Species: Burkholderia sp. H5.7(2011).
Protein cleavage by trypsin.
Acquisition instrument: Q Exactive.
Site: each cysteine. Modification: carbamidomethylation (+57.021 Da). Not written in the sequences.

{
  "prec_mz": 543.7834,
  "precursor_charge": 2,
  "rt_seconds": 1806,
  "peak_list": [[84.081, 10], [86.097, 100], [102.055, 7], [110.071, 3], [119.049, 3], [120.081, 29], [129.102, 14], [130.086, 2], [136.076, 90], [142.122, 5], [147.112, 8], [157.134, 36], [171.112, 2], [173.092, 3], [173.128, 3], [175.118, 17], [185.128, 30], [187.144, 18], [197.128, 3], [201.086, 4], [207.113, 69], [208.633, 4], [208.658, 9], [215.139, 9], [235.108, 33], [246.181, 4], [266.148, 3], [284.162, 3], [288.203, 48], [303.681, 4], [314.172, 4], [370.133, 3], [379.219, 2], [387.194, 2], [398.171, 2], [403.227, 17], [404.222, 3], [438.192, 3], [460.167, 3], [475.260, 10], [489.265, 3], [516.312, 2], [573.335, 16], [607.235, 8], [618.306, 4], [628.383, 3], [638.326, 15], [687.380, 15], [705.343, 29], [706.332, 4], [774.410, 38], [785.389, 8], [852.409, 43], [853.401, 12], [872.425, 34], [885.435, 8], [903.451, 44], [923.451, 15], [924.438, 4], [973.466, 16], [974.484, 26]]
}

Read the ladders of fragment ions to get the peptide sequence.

The precursor has m/z 543.7834 and charge 2+, which gives a neutral mass of 1085.552 Da.

Reading from the C-terminal end, the y series starts at water plus a proton (19.018):
y1 175.118: +156.100 = R
y3 404.222: +229.104 = perhaps Q + T (order unknown)
y4 475.260: +71.038 = A
y5 638.326: +163.066 = Y
y6 785.389: +147.063 = F
y7 872.425: +87.036 = S
y8 973.466: +101.041 = T
The last y ion falls 113.09 short of MH+, which corresponds to L/I

What the steps support is LTSFYA[229.104]R; they leave the rest open. Any L could be I.

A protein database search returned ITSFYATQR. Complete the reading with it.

The gap of 229.104 is TQ, calculated 229.106.
The whole peptide comes to 1085.551 Da, against 1085.552 measured.

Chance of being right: 0.99
Ions assigned:
L/I immonium: 86.097
F immonium: 120.081
Y immonium: 136.076
y1+: 175.118
a2+: 187.144
b2-H2O+: 197.128
b2+: 215.139
b3-H2O+: 284.162
y3-NH3+: 387.194
internal SFY: 398.171
y3+: 404.222
y4+: 475.260
y5+: 638.326
y6+: 785.389
y7+: 872.425
y8+: 973.466
Likely also present: LAESNGIDIR/2 at m/z 544.29, with b2+ 185.128, y2+ 288.203, b3+ 314.172, y3+ 403.227, y4+ 516.312, y5+ 573.335, y6+ 687.380, y7+ 774.410, y8+ 903.451, y9+ 974.484